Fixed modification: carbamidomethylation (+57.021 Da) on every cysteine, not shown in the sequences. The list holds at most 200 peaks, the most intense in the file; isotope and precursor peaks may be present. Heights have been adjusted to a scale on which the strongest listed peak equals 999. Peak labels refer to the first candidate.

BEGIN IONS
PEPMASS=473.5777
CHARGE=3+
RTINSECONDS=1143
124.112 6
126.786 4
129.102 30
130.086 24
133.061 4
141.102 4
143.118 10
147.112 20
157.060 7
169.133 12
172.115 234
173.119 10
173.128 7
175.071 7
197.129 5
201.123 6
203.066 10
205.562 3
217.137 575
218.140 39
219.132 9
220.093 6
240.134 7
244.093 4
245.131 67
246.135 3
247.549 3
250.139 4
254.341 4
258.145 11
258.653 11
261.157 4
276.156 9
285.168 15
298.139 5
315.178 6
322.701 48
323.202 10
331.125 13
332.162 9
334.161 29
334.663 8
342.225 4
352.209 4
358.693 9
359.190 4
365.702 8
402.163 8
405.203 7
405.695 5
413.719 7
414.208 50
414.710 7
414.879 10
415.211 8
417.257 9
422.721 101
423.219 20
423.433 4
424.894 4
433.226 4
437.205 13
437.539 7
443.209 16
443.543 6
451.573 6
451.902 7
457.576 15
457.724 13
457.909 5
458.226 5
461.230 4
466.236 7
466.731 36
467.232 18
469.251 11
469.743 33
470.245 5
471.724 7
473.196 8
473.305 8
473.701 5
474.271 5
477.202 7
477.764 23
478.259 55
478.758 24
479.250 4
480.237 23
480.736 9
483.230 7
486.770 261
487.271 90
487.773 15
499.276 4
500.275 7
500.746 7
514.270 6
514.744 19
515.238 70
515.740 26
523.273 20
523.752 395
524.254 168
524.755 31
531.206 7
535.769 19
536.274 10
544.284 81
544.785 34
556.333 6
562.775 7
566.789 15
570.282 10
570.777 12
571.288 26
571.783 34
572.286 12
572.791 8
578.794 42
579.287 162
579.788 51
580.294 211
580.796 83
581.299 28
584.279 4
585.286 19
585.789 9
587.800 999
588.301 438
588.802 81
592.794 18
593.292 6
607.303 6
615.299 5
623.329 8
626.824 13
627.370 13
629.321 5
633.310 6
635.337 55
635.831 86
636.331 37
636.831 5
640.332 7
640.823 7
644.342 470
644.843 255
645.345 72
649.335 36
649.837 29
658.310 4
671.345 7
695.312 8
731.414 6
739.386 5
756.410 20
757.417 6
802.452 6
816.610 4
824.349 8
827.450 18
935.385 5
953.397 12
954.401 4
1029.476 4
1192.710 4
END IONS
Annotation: 129.102 y1-H2O, 130.086 y1-NH3, 147.112 y1, 173.128 internal LS-CO, 175.071 internal SD-CO, 201.123 internal LS, 203.066 internal SD, 217.137 a2, 218.140 a2 M+1, 244.093 internal DQ, 245.131 b2, 246.135 b2 M+1, 261.157 y2, 322.701 y5(2+), 323.202 y5(2+) M+1, 331.125 internal SDQ, 332.162 b3, 402.163 internal SDQA, 417.257 y3, 477.764 y8-H2O(2+), 478.259 y8-NH3(2+), 478.758 y8-NH3(2+) M+1, 486.770 y8(2+), 487.271 y8(2+) M+1, 487.773 y8(2+) M+2, 535.769 y9-NH3(2+), 536.274 y9-NH3(2+) M+1, 544.284 y9(2+), 544.785 y9(2+) M+1, 556.333 y4-NH3, 570.777 b10-H2O(2+), 578.794 y10-H2O(2+), 579.287 y10-NH3(2+), 579.788 y10-NH3(2+) M+1, 587.800 y10(2+), 588.301 y10(2+) M+1, 588.802 y10(2+) M+2, 627.370 y5-NH3, 635.337 y11-H2O(2+), 635.831 y11-NH3(2+), 636.331 y11-NH3(2+) M+1, 636.831 y11-NH3(2+) M+2, 644.342 y11(2+), 644.843 y11(2+) M+1, 645.345 y11(2+) M+2, 756.410 y6-NH3, 757.417 y6-NH3 M+1, 827.450 y7-NH3
Putative peptide: MLSDQAEARRNK 99%
Monoisotopic mass: 1417.7096 Da | Precursor error: +1.2 ppm | Matched intensity: 64% | Backbone bonds with an ion: 8 of 11 | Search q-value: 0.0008 | Taxon: Trichoplusia ni | Observed mass: 1417.711 Da

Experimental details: This one is from Trichoplusia ni. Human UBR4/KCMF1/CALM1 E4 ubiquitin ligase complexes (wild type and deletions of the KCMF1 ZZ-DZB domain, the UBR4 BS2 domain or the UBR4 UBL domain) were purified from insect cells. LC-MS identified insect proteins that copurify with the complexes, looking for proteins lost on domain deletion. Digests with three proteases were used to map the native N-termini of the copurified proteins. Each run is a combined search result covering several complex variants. Sample details: strain: High Five cells; material: purified recombinant human UBR4/KCMF1/CALM1 complex with copurified insect proteins; extract: HisTrap affinity and size-exclusion purification. Enzyme used for proteolysis: trypsin. MS/MS on Orbitrap Exploris 480, fragmentation by HCD.